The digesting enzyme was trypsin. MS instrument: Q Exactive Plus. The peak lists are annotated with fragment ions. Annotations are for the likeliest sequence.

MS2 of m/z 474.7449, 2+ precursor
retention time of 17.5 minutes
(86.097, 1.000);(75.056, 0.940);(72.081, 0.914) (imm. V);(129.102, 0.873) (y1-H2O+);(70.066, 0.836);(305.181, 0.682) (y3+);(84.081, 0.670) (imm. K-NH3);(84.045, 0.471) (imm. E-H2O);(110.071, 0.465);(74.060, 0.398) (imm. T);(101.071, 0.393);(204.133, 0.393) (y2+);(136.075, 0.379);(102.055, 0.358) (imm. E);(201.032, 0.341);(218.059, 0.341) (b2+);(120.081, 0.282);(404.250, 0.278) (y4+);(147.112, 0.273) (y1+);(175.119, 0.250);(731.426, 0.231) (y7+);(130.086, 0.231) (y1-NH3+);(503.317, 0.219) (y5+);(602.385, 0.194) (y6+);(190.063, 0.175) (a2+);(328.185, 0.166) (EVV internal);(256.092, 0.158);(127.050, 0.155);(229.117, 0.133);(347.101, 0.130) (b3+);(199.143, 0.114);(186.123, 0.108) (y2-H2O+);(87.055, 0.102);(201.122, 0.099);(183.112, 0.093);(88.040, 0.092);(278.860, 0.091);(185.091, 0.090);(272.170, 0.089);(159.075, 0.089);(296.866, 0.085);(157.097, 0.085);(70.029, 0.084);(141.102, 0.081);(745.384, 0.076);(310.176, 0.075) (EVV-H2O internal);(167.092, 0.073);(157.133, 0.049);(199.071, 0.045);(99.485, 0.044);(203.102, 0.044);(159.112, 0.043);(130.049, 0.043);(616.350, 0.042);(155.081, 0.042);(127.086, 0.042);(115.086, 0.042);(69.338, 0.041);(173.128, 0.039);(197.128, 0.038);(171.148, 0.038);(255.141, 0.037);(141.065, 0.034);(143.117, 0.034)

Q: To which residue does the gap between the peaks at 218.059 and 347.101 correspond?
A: Gap of 129.042 observed, consistent with residue mass 129.043 for glutamate (E).

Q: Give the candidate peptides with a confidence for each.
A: GC[+57.0215]EVVVTGK
Probability correct: 99%

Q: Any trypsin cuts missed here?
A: No missed sites.

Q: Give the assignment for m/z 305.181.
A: It is y3+ at m/z 305.181: the last 3 residues (TGK), charge 1+.

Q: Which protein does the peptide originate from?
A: 40S ribosomal protein S3 (PTTT1_LOCUS48899, A0A8J9X6S6), residues 129 to 137.